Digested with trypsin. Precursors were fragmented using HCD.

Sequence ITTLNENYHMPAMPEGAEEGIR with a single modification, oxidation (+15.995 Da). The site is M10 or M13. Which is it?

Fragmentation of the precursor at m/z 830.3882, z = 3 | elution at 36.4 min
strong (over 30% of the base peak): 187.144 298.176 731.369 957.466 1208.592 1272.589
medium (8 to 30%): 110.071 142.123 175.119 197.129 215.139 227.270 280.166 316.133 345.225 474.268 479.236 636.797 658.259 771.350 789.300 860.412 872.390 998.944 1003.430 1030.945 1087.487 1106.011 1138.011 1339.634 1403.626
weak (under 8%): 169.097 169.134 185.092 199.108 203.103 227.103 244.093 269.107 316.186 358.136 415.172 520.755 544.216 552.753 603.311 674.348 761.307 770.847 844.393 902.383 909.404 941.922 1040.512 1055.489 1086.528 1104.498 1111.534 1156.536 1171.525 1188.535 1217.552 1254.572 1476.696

Fits M13, not M10: y12²⁺ at 636.797, y10 at 1104.498 and y12 at 1272.589. The modification resides on M13; written in full, ITTLNENYHMPAM[+15.9949]PEGAEEGIR.

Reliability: very strong, 99%
Ions assigned: 957.466 is y9; 1208.592 is y12-CH4SO; 187.144 is a2; 1272.589 is y12; 298.176 is b3-H2O; 731.369 is y7; 215.139 is b2; 197.129 is b2-H2O; 479.236 is y9²⁺; 110.071 is imm H; 1339.634 is y13-CH4SO; 1030.945 is y18²⁺; 345.225 is y3; 860.412 is y8; 1106.011 is y20-CH4SO²⁺; 1403.626 is y13; 998.944 is y18-CH4SO²⁺; 175.119 is y1; 474.268 is y4; 1138.011 is y20²⁺; 316.133 is internal PAM[+15.9949]; 636.797 is y12²⁺; 1087.487 is y19²⁺; 771.350 is y14²⁺ iso1; 415.172 is internal NYH; 244.093 is internal NE; 1156.536 is y21-CH4SO²⁺; 269.107 is internal HM; 227.103 is internal PE; 770.847 is y14²⁺; 185.092 is internal TT-H2O; 1104.498 is y10; 1476.696 is y14-CH4SO; 1086.528 is b9; 316.186 is b3; 603.311 is y5; 674.348 is y6; 1055.489 is y19-CH4SO²⁺; 199.108 is internal PE-CO; 552.753 is y10²⁺; 358.136 is internal NEN; 909.404 is y16²⁺; 1111.534 is y11-CH4SO; 169.097 is internal PA; 544.216 is internal ENYH; 520.755 is y10-CH4SO²⁺; 1254.572 is y12-H2O; 1188.535 is y21²⁺; 203.103 is internal TT